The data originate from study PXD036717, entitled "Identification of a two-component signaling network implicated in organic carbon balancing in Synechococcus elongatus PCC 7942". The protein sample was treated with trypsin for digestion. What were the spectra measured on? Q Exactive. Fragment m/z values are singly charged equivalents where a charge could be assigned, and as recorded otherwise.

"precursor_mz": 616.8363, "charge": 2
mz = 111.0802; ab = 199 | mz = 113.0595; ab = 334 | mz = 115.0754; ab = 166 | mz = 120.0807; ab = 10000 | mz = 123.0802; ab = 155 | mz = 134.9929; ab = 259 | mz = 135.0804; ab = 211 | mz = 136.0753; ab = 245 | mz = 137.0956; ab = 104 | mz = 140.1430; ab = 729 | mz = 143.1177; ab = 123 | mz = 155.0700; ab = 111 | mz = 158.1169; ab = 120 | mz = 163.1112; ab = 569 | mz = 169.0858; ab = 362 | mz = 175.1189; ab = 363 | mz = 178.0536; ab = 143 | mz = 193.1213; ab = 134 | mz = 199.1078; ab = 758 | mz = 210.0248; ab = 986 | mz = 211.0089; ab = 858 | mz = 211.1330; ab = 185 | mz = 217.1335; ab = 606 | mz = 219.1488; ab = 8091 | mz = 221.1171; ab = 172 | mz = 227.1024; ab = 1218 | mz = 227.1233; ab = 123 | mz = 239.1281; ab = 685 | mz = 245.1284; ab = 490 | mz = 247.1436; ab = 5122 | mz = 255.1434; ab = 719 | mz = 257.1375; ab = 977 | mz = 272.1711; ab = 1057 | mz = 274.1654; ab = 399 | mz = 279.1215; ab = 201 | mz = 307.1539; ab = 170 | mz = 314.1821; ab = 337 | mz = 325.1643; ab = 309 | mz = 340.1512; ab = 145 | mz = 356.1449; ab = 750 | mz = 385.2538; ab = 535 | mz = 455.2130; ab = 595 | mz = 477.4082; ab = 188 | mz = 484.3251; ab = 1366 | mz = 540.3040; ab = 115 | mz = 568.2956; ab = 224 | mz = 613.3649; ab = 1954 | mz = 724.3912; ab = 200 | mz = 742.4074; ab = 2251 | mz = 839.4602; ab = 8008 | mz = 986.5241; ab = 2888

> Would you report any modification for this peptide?
None to report.

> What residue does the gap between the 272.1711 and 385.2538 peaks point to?
The peaks are 113.0827 apart, matching leucine or isoleucine (L/I) with residue mass 113.0841.

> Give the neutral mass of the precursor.
From (m/z − 1.00728) × 2 we get 1231.658 Da.

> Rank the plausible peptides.
FVFPEEVLPR
Conf.: firm

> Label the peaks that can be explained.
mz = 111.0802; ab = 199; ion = n/a | mz = 113.0595; ab = 334; ion = n/a | mz = 115.0754; ab = 166; ion = n/a | mz = 120.0807; ab = 10000; ion = F immonium | mz = 123.0802; ab = 155; ion = n/a | mz = 134.9929; ab = 259; ion = n/a | mz = 135.0804; ab = 211; ion = n/a | mz = 136.0753; ab = 245; ion = n/a | mz = 137.0956; ab = 104; ion = n/a | mz = 140.1430; ab = 729; ion = n/a | mz = 143.1177; ab = 123; ion = n/a | mz = 155.0700; ab = 111; ion = n/a | mz = 158.1169; ab = 120; ion = n/a | mz = 163.1112; ab = 569; ion = n/a | mz = 169.0858; ab = 362; ion = n/a | mz = 175.1189; ab = 363; ion = y1 | mz = 178.0536; ab = 143; ion = n/a | mz = 193.1213; ab = 134; ion = n/a | mz = 199.1078; ab = 758; ion = int PE-CO | mz = 210.0248; ab = 986; ion = n/a | mz = 211.0089; ab = 858; ion = n/a | mz = 211.1330; ab = 185; ion = n/a | mz = 217.1335; ab = 606; ion = int FP-CO | mz = 219.1488; ab = 8091; ion = a2 | mz = 221.1171; ab = 172; ion = n/a | mz = 227.1024; ab = 1218; ion = int PE | mz = 227.1233; ab = 123; ion = n/a | mz = 239.1281; ab = 685; ion = n/a | mz = 245.1284; ab = 490; ion = int FP | mz = 247.1436; ab = 5122; ion = b2 | mz = 255.1434; ab = 719; ion = y2-NH3 | mz = 257.1375; ab = 977; ion = n/a | mz = 272.1711; ab = 1057; ion = y2 | mz = 274.1654; ab = 399; ion = n/a | mz = 279.1215; ab = 201; ion = n/a | mz = 307.1539; ab = 170; ion = n/a | mz = 314.1821; ab = 337; ion = n/a | mz = 325.1643; ab = 309; ion = n/a | mz = 340.1512; ab = 145; ion = n/a | mz = 356.1449; ab = 750; ion = int PEE | mz = 385.2538; ab = 535; ion = y3 | mz = 455.2130; ab = 595; ion = int PEEV | mz = 477.4082; ab = 188; ion = n/a | mz = 484.3251; ab = 1366; ion = y4 | mz = 540.3040; ab = 115; ion = n/a | mz = 568.2956; ab = 224; ion = int PEEVL | mz = 613.3649; ab = 1954; ion = y5 | mz = 724.3912; ab = 200; ion = y6-H2O | mz = 742.4074; ab = 2251; ion = y6 | mz = 839.4602; ab = 8008; ion = y7 | mz = 986.5241; ab = 2888; ion = y8

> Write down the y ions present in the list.
y1, y2, y3, y4, y5, y6, y7 and y8.